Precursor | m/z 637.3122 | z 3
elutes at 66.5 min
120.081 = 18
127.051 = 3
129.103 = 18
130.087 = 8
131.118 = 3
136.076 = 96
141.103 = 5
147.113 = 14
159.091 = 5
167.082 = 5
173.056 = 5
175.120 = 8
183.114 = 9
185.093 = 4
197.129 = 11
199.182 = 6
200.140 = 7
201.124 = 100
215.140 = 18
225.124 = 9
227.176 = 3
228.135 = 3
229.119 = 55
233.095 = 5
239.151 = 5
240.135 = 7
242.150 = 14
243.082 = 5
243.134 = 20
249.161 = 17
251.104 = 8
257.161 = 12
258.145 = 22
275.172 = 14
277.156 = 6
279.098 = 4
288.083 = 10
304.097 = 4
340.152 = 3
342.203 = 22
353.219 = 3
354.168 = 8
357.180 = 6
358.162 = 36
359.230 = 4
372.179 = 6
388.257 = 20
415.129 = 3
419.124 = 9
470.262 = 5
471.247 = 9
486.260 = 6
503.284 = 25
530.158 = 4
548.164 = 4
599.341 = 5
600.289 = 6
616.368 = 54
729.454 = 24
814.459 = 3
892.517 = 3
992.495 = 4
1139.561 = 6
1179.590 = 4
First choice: DLELEMGDDYILDLQK (secure)
Formula: C83H132N18O31S | Theoretical neutral mass: 1908.9027 Da | Mass error: +6.3 ppm | Matched intensity: 84% | Bonds covered: 12 of 15 | Protein: GTP-binding protein 4 (GTPBP4, Q9BZE4) | Position in protein: 400-415 | Taxon: Homo sapiens | Residues the ladder does not order: D1-L2, G7-D9
Peak identities: 201.124 (a2) | 136.076 (imm(Y)) | 229.119 (b2) | 616.368 (y5) | 358.162 (b3) | 503.284 (y4) | 729.454 (y6) | 258.145 (y2-NH3) | 342.203 (internal ILD) | 243.134 (internal LE) | 388.257 (y3) | 129.103 (y1-H2O) | 215.140 (internal LE-CO) | 249.161 (internal YI-CO) | 275.172 (y2) | 147.113 (y1) | 242.150 (internal LQ) | 257.161 (y2-H2O) | 288.083 (internal GDD) | 471.247 (b4) | 419.124 (internal MGDD) | 225.124 (internal LE-H2O) | 130.087 (y1-NH3) | 251.104 (internal DY-CO) | 354.168 (internal ELE-H2O) | 600.289 (b5) | 199.182 (internal IL-CO) | 357.180 (internal DLQ) | 277.156 (internal YI) | 372.179 (internal ELE) | 486.260 (y4-NH3) | 470.262 (internal LDLQ) | 173.056 (internal GD) | 599.341 (y5-NH3) | 279.098 (internal DY) | 304.097 (internal MGD) | 1179.590 (y10) | 227.176 (internal IL) | 340.152 (b3-H2O) | 892.517 (y7)

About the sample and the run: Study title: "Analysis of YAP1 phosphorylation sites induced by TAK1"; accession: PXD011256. The sample was prepared from Homo sapiens. enzyme=trypsin. The measurements used LTQ Orbitrap Elite as the mass spectrometer and HCD for fragmentation.